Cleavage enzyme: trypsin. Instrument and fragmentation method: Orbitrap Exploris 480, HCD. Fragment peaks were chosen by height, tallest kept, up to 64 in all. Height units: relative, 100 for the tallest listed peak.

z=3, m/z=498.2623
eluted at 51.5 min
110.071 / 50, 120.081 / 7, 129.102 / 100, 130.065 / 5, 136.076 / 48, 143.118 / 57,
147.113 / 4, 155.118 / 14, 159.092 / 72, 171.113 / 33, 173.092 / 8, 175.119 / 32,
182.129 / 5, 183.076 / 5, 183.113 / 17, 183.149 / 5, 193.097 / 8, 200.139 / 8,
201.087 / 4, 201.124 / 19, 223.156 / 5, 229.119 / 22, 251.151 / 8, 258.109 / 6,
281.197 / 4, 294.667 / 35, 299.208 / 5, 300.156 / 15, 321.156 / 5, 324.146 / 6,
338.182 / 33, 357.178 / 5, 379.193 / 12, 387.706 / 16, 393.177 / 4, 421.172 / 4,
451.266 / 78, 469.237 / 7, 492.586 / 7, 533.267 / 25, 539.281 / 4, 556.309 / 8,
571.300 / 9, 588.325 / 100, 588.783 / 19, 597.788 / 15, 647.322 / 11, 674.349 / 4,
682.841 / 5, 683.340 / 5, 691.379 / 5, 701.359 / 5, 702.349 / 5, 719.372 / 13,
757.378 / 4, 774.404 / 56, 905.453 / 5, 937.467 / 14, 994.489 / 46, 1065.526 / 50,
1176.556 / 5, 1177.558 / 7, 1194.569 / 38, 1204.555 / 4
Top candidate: KAVEAGYWHLYR (very high)
Bonds covered: 11 of 11; From protein: Pyruvate:ferredoxin oxidoreductase (nifJ, A0A857DJY3); Protein positions: 1101-1112; Measured neutral mass: 1491.765 Da
Peak identities:
y1+ 175.12
y2+ 338.18
y3+ 451.27
y4+ 588.33
y4++ 294.67
y5+ 774.40
y5++ 387.71
y6+ 937.47
y6++ 469.24
y7+ 994.49
y8+ 1065.53
y8++ 533.27
y9+ 1194.57
y9++ 597.79
y10++ 647.32
y11++ 682.84
b2+ 200.14
b3+ 299.21
b6+ 556.31
b7+ 719.37
b8+ 905.45
y2-NH3+ 321.16
y4-NH3+ 571.30
y5-NH3+ 757.38
y5-NH3++ 379.19
y9-H2O+ 1176.56
y9-H2O++ 588.78
b2-H2O+ 182.13
b2-NH3+ 183.11
b3-H2O+ 281.20
b6-NH3+ 539.28
b7-H2O+ 701.36
b7-NH3+ 702.35
a7+ 691.38
precursor-NH3+++ 492.59
int AV-CO 143.12
int AV 171.11
int EA-CO 173.09
int EA-H2O 183.08
int EA 201.09
int VE-CO 201.12
int HL-CO 223.16
int VE 229.12
int HL 251.15
int EAG 258.11
int AVE 300.16
int WH 324.15
int VEAG 357.18
int EAGY 421.17
imm. H 110.07
imm. Y 136.08
imm. W 159.09
y11++ isotope 683.34
y9-H2O+ isotope 1177.56